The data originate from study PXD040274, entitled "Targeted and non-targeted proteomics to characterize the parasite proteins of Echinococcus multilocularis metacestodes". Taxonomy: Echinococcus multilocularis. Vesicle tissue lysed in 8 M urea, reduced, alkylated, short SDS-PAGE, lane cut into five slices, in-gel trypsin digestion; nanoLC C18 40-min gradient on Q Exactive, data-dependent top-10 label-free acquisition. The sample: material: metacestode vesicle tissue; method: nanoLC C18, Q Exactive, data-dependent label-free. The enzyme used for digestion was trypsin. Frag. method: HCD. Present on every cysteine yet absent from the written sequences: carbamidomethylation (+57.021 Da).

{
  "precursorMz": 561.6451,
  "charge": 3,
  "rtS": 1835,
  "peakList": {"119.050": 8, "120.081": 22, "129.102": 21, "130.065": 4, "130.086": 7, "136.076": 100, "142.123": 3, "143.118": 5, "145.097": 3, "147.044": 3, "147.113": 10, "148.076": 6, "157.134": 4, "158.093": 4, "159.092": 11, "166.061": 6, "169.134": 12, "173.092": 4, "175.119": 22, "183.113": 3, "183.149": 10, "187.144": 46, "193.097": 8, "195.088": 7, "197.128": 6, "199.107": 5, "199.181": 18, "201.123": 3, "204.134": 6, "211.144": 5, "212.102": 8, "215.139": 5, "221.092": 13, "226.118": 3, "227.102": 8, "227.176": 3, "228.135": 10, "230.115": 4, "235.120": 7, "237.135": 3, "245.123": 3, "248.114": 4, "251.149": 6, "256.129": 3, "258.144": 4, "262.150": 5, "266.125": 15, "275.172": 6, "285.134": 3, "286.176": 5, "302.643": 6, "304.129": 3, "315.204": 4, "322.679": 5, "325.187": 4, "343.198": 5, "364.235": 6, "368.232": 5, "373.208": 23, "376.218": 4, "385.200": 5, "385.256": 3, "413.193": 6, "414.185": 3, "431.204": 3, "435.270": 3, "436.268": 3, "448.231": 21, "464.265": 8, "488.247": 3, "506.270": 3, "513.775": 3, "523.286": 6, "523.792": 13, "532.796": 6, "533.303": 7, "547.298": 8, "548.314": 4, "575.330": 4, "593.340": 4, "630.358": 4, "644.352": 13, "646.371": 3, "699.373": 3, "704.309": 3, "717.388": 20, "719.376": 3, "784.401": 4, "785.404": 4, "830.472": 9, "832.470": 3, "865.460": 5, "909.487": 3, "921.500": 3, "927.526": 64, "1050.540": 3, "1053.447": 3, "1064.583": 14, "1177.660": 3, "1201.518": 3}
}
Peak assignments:
ion	m/z
y1	175.119
y3	385.256
y6	630.358
y7	717.388
y8	830.472
y9	927.526
y9++	464.265
y10	1064.583
y10++	532.796
y11	1177.660
b2	221.092
y1-NH3	158.093
y3-NH3	368.232
y7-H2O	699.373
y10-H2O++	523.792
b3-H2O	304.129
b5-H2O	488.247
a2	193.097
GTA-H2O internal	212.102
GTA internal	230.115
GTP internal	256.129
TAL internal	286.176
GTAL internal	343.198
LIH internal	364.235
ALIH internal	435.270
immonium Y	136.076
y10++ 13C	533.303
Possible peptides: {"YGTALIHPLSSGTPLR": "very high, 99%"}
Modifications: none
Explained intensity: 41%
Backbone bonds with an ion: 9 of 15
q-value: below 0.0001
Protein: Microtubule associated protein 1S (EmuJ_000346700, A0A068XZZ3)
Protein positions: 60-75
Taxon: Echinococcus multilocularis
Measured neutral mass: 1681.913 Da
Stretches of unproven order: Y1-G2, T3-L5, S11-T13, P14-L15
Further peaks fit a co-eluting peptide: LNVHPSAIHGYVVGEHGDSSVPVWSR, 5+, precursor 560.69. Ions: b2 228.135, y2 262.150, y3 448.231, y4 547.298, y5 644.352, b8 832.470